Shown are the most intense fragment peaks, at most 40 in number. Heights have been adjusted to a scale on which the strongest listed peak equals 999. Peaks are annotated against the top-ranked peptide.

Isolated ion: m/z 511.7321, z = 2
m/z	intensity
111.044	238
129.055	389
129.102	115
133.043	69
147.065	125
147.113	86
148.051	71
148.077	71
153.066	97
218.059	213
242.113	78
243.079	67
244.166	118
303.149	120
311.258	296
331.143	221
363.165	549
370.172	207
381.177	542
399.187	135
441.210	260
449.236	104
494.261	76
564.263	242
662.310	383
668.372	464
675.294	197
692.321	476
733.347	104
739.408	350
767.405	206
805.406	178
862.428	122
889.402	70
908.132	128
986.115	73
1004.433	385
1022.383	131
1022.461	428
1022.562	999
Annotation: 147.113 -> y(1), 449.236 -> y(4), 564.263 -> y(5), 692.321 -> y(6), 805.406 -> y(7), 862.428 -> y(8), 218.059 -> b(2), 331.143 -> b(3), 129.102 -> y(1)-H2O, 675.294 -> y(6)-NH3, 133.043 -> a(1), 303.149 -> a(3), 1022.461 -> p
Suggested sequence: C(cam)GIQDTNSK - 99%
Monoisotopic mass: 1021.4499 Da; Backbone bonds with an ion: 6 of 8; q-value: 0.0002; Source protein: Programmed cell death 1 ligand 1 (CD274, Q9NZQ7); Measured neutral mass: 1021.450 Da; Residues the ladder does not order: T6-S8

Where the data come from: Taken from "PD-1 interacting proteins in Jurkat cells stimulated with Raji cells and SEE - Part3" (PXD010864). The sample derives from Homo sapiens. Conditions of this sample: strain: Jurkat T cells with Raji B cells; material: cell lysate; extract: Strep-Tactin affinity purification of PD-1 complexes. Peptides were generated by digestion with trypsin. Instrument for these spectra: Orbitrap Fusion Lumos. These are deconvoluted peaks, so an ion of higher charge, the precursor included, can appear at its 1+ m/z.